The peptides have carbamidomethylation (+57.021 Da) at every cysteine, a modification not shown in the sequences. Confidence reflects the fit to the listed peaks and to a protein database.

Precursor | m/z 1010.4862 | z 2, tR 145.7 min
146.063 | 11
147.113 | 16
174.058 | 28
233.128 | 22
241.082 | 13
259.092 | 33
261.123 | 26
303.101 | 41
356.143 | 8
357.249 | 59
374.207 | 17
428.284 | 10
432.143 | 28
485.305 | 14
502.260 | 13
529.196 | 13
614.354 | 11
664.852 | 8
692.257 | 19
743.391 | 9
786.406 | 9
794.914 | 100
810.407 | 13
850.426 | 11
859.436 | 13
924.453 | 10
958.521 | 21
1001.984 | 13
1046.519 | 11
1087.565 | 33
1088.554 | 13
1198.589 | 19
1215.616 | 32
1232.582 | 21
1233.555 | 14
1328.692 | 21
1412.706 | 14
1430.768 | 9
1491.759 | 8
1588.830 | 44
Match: [Acetyl]-MEEPYLQESKEEGAPLK
Probability correct: 0.99
Formula: C88H138N20O32S; Monoisotopic mass: 2018.9507 Da; Precursor mass error: +3.5 ppm; Matched intensity: 84%; Organism: Homo sapiens
Annotation: a1 146.063, y1 147.113, b1 174.058, internal PY-CO 233.128, internal EE-H2O 241.082, internal EE 259.092, internal PY 261.123, b2 303.101, internal EEP 356.143, y3 357.249, internal PYL 374.207, y4 428.284, b3 432.143, y5 485.305, b4 529.196, y6 614.354, y12 2+ 664.852, b5 692.257, y7 743.391, y14-NH3 2+ 786.406, y14 2+ 794.914, y15-H2O 2+ 850.426, y15 2+ 859.436, y9 958.521, y10 1087.565, y11-NH3 1198.589, y11 1215.616, y12 1328.692, y13 1491.759, y14 1588.830

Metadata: The sample was prepared from Homo sapiens. Recorded for this sample: strain: LoVo. The experiment used HCD for fragmentation.